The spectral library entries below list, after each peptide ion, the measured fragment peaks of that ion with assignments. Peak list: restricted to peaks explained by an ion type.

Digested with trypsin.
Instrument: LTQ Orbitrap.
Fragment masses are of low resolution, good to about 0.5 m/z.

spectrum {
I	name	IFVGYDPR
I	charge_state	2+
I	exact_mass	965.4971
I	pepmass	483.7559
233.21=148 "a2"
261.08=340 "b2"
272.27=888 "y2"
360.31=142 "b3"
474.83=229 "parent-18(2+)"
550.38=60 "y4"
580.40=77 "b5"
607.56=337 "y5"
695.26=1000 "b6"
706.41=826 "y6"
}
Assignment confidence: almost certain, 99%

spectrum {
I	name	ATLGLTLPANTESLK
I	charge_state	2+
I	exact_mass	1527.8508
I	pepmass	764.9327
438.41=40 "b5-18"
456.33=52 "b5"
539.48=71 "b6-18"
557.35=60 "b6"
577.44=21 "y5"
622.56=26 "y12(2+)"
652.39=353 "b7-18"
653.52=43 "b7-18 iso1"
670.41=344 "b7"
671.42=48 "b7 iso1"
755.86=375 "parent-18(2+)"
859.47=1000 "y8"
860.52=135 "y8 iso1"
972.71=175 "y9"
973.66=26 "y9 iso1"
1073.59=198 "y10"
1074.71=63 "y10 iso1"
1252.67=23 "b13-17"
}
Assignment confidence: almost certain, 99%

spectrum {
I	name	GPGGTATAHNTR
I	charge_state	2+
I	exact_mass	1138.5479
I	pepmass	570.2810
276.29=23 "y2"
352.24=76 "b5-18"
390.23=78 "y3"
423.32=85 "b6-18"
441.37=30 "b6"
464.87=59 "y9(2+)"
493.51=239 "y10(2+)"
524.29=47 "b7-18"
527.35=183 "y4"
542.37=53 "b7"
561.33=1000 "parent-18(2+)"
595.38=76 "b8-18"
596.31=26 "b8-18 iso1"
598.45=89 "y5"
699.49=179 "y6"
750.33=48 "b9"
751.24=30 "b9 iso1"
770.37=207 "y7"
771.35=53 "y7 iso1"
864.51=48 "b10"
871.41=37 "y8"
}
Assignment confidence: almost certain, 99%

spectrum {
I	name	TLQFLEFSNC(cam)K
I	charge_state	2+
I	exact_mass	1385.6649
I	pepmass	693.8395
421.30=394 "y3"
508.38=518 "y4"
655.17=1000 "y5"
732.40=269 "b6"
966.78=275 "b8"
1044.51=238 "y8"
1240.54=249 "b10"
}
Assignment confidence: almost certain, 99%